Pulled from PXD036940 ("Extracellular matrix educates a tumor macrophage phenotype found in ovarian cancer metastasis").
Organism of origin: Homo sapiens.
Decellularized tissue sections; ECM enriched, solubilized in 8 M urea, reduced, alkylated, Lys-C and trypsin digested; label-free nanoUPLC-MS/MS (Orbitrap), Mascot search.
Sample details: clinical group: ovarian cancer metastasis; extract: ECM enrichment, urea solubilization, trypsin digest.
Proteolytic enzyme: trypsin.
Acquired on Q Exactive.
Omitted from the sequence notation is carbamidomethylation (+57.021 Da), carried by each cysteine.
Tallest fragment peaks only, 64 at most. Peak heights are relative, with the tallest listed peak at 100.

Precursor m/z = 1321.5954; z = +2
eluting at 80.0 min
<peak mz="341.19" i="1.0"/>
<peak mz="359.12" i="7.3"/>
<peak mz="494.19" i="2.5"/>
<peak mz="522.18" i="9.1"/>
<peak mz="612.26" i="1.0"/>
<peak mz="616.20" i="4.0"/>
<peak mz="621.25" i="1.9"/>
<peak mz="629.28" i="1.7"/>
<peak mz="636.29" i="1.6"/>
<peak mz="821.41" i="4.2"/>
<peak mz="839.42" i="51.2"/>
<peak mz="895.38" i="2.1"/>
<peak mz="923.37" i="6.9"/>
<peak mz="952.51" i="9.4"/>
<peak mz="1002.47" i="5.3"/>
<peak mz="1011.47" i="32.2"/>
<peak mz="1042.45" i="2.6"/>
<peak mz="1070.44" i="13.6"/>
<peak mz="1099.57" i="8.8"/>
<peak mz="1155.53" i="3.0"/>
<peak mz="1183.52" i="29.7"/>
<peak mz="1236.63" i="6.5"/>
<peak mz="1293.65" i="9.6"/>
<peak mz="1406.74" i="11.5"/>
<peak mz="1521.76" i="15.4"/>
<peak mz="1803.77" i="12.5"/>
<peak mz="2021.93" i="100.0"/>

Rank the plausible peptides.
DDQYVPQCDDLGHFIPLQCHGK (very high)

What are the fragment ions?
341.19 = y3; 359.12 = b3; 494.19 = a4; 522.18 = b4; 612.26 = y5-NH3; 616.20 = int PQCDD; 621.25 = b5; 629.28 = y5; 636.29 = int PLQCH; 839.42 = y7; 952.51 = y8; 1002.47 = y17-H2O 2+; 1011.47 = y17 2+; 1099.57 = y9; 1236.63 = y10; 1293.65 = y11; 1406.74 = y12; 1521.76 = y13; 1803.77 = b15; 2021.93 = y17